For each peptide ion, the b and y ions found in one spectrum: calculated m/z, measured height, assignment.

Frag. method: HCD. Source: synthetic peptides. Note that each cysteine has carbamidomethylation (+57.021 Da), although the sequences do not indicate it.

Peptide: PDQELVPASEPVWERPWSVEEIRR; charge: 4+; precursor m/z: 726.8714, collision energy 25
175.119	2	y1
213.087	4	b2
222.656	1	y3^2
341.146	9	b3
443.246	1	y10^3
470.188	10	b4
583.272	15	b5
613.660	6	y14^3
656.674	1	y15^3
682.341	18	b6
685.685	1	y16^3
709.364	3	y17^3
741.715	100	y18^3
774.738	23	y19^3
779.393	1	b7
812.432	9	y20^3
821.926	1	y12^2
850.430	1	b8
855.447	6	y21^3
871.460	1	y13^2
898.133	3	y22^3
919.987	4	y14^2
936.475	3	y23^3
937.463	1	b9
1028.024	1	y16^2
1066.505	1	b10
1112.069	3	y18^2

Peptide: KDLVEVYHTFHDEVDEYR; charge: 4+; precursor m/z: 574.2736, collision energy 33
175.119	24	y1
244.129	13	b2
338.182	72	y2
357.213	8	b3
456.282	10	b4
457.235	16	b11^3
467.225	50	y3
483.213	13	y11^3
492.761	2	b8^2
495.577	20	b12^3
531.728	28	y8^2
537.567	5	y12^3
538.591	16	b13^3
543.285	10	b9^2
582.252	100	y4
585.324	21	b5
605.262	8	y9^2
616.819	2	b10^2
646.627	10	y15^3
655.786	22	y10^2
681.320	64	y5
684.393	18	b6
722.664	2	y17^3
724.315	41	y11^2
742.862	7	b12^2
805.847	28	y12^2
807.383	7	b13^2
810.363	39	y6
847.456	8	b7
855.381	18	y13^2
914.431	2	b15^2
919.903	29	y14^2
925.390	36	y7
969.437	15	y15^2
1062.449	16	y8
1209.517	17	y9
1232.631	2	b10
1310.565	12	y10

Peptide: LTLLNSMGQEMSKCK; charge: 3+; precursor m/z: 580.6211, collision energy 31
147.113	23	y1
215.139	85	b2
307.143	28	y2
327.159	2	y5^2
328.223	16	b3
435.238	8	y3
441.307	2	b4
455.710	1	y7^2
484.220	17	y8^2
522.270	21	y4
549.741	16	y9^2
555.350	6	b5
593.257	38	y10^2
642.382	2	b6
650.278	100	y11^2
653.311	19	y5
706.820	94	y12^2
717.360	2	b13^2
763.362	91	y13^2
782.354	16	y6
813.886	43	y14^2
910.412	6	y7
967.434	48	y8
1098.474	16	y9
1185.506	18	y10
1299.549	15	y11
1412.633	3	y12